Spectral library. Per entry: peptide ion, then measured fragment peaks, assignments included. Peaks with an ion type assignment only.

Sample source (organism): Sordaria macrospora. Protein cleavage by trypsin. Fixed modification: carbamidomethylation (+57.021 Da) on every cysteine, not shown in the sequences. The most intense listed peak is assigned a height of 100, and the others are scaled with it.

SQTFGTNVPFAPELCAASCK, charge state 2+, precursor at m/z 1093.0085
```
1350.620;100 <y12>
1035.466;43 <y9>
1106.497;14 <y10>
835.394;13 <b8>
817.385;12 <b8-H2O>
696.283;10 <y6>
1449.688;8 <y13>
809.367;7 <y7>
216.098;7 <b2>
299.135;6 <b3-H2O>
1332.605;5 <y12-H2O>
394.176;5 <y3>
536.251;5 <y5>
317.144;4 <b3>
503.225;4 <b5-H2O>
719.309;4 <b7-NH3>
718.317;4 <b7-H2O>
773.358;4 <y14-H2O++>
604.278;3 <b6-H2O>
1563.719;3 <y14>
642.294;3 <internal-PELCAA>
446.203;3 <b4-H2O>
372.189;3 <internal-GTNV>
465.212;3 <y4>
521.238;3 <b5>
571.252;3 <internal-PELCA>
736.329;2 <b7>
307.143;2 <y2>
542.260;2 <internal-PFAPE>
1017.459;2 <y9-H2O>
1253.574;2 <y11>
420.187;2 <internal-FGTN>
340.185;2 <internal-PEL>
807.406;2 <a8>
655.348;1 <internal-PFAPEL>
273.120;1 <internal-GTN>
```
How sure: 0.99

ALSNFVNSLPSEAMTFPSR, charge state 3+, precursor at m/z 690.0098
```
1122.525;100 <y10>
607.319;62 <y5>
738.359;39 <y6>
359.203;33 <y3>
1025.467;33 <y9>
506.271;33 <y4>
809.393;28 <y7>
938.438;21 <y8>
157.133;19 <a2>
1104.506;16 <y10-H2O>
185.128;13 <b2>
185.093;12 <internal-PS>
296.125;12 <internal-PSE-H2O>
314.135;10 <internal-PSE>
816.394;9 <b8-NH3>
385.172;9 <internal-PSEA>
167.082;8 <internal-PS-H2O>
175.119;8 <y1>
349.150;7 <internal-SNF>
202.083;6 <internal-SN>
1007.458;6 <y9-H2O>
533.269;5 <b5>
833.409;5 <b8>
720.347;5 <y6-H2O>
342.176;4 <y3-NH3>
```
How sure: 0.99

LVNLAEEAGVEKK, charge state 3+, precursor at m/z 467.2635
```
185.165;100 <a2>
960.501;79 <y9>
889.465;41 <y8>
129.102;37 <y1-H2O>
147.113;32 <y1>
631.377;27 <y6>
228.134;27 <internal-AGV>
560.341;26 <y5>
102.055;25 <imm. E>
760.422;23 <y7>
213.160;23 <b2>
1187.623;19 <y11>
130.086;17 <y1-NH3>
299.171;15 <internal-NLA>
480.753;14 <y9++>
275.208;14 <y2>
327.202;13 <b3>
404.251;9 <y3>
537.300;8 <y10++>
871.452;7 <y8-H2O>
742.409;6 <y7-H2O>
436.230;6 <y8-H2O++>
```
How sure: 0.99